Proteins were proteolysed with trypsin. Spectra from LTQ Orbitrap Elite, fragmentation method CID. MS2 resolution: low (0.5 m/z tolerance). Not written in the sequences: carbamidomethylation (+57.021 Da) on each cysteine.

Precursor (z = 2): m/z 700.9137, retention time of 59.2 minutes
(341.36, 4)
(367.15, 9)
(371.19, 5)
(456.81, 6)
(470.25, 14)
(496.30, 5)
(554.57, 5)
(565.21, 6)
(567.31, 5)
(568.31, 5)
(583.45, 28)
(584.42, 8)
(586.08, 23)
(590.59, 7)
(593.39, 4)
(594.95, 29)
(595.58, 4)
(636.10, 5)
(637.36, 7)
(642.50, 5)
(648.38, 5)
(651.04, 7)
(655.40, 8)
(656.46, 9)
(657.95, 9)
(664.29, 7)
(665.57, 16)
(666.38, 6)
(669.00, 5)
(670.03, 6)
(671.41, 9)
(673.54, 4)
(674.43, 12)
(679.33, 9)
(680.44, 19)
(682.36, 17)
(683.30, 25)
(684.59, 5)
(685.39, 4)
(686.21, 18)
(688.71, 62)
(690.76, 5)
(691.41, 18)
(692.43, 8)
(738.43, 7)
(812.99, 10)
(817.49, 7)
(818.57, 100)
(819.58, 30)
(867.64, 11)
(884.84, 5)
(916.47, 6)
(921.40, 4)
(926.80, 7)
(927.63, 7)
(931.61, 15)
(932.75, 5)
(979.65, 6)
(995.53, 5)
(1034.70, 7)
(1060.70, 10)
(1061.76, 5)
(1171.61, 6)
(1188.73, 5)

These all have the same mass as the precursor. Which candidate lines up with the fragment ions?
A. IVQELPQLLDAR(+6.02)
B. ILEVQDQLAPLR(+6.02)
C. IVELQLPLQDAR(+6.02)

Best fit: A
Matched b and y ions per candidate: 13 for A, 2 for B and 6 for C.

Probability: 0.99
Annotation: 341.36 [b3+], 367.15 [y3+], 470.25 [b4+], 583.45 [b5+], 584.42 [b5+ 13C], 586.08 [y10-H2O++], 593.39 [y5+], 594.95 [y10++], 680.44 [b6+], 818.57 [y7+], 819.58 [y7+ 13C], 931.61 [y8+], 932.75 [y8+ 13C], 1034.70 [b9+], 1060.70 [y9+], 1061.76 [y9+ 13C], 1171.61 [y10-NH3+], 1188.73 [y10+]